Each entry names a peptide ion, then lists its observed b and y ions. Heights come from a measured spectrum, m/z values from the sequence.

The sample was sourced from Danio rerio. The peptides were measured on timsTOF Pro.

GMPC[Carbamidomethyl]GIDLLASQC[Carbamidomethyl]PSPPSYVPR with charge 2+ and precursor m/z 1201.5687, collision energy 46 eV
1587.6964 -> 134 <b15>
1558.7682 -> 552 <y14>
1403.6116 -> 299 <b13>
1374.6471 -> 134 <y12>
1243.5809 -> 179 <b12>
1159.5564 -> 358 <y10>
1115.5223 -> 284 <b11>
1028.4904 -> 448 <b10>
999.5258 -> 552 <y9>
957.4532 -> 702 <b9>
844.3692 -> 134 <b8>
815.4410 -> 478 <y7>
731.2851 -> 433 <b7>
718.3882 -> 672 <y6>
616.2582 -> 880 <b6>
534.3035 -> 746 <y4>
446.1526 -> 134 <b4>
371.2401 -> 806 <y3>
272.1717 -> 1000 <y2>

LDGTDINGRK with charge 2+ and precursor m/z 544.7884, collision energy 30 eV
975.4854 -> 567 <y9>
942.4639 -> 53 <b9>
860.4584 -> 1000 <y8>
803.4370 -> 327 <y7>
786.3629 -> 199 <b8>
729.3414 -> 129 <b7>
702.3893 -> 936 <y6>
615.2985 -> 216 <b6>
587.3624 -> 544 <y5>
502.2144 -> 562 <b5>
474.2783 -> 900 <y4>
387.1874 -> 152 <b4>
360.2354 -> 456 <y3>
303.2139 -> 275 <y2>
286.1397 -> 105 <b3>
229.1183 -> 345 <b2>

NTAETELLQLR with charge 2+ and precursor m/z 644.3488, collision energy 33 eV
1072.5997 -> 310 <y9>
1001.5626 -> 774 <y8>
872.5200 -> 352 <y7>
872.4360 -> 127 <b8>
771.4723 -> 296 <y6>
642.4297 -> 789 <y5>
529.3456 -> 718 <y4>
517.2253 -> 1000 <b5>
416.2616 -> 521 <y3>
416.1776 -> 141 <b4>
288.2030 -> 690 <y2>
287.1350 -> 169 <b3>
216.0979 -> 620 <b2>

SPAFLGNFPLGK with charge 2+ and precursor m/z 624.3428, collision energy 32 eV
1063.5935 -> 522 <y10>
992.5564 -> 122 <y9>
931.4672 -> 278 <b9>
845.4880 -> 400 <y8>
834.4145 -> 467 <b8>
732.4039 -> 578 <y7>
687.3461 -> 500 <b7>
675.3824 -> 111 <y6>
573.3031 -> 278 <b6>
561.3395 -> 500 <y5>
516.2817 -> 267 <b5>
414.2711 -> 1000 <y4>
403.1976 -> 167 <b4>
317.2183 -> 122 <y3>
256.1292 -> 444 <b3>

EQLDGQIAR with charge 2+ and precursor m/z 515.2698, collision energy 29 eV
772.4312 -> 971 <y7>
659.3471 -> 1000 <y6>
544.3202 -> 855 <y5>
487.2987 -> 638 <y4>
486.2195 -> 667 <b4>
359.2401 -> 580 <y3>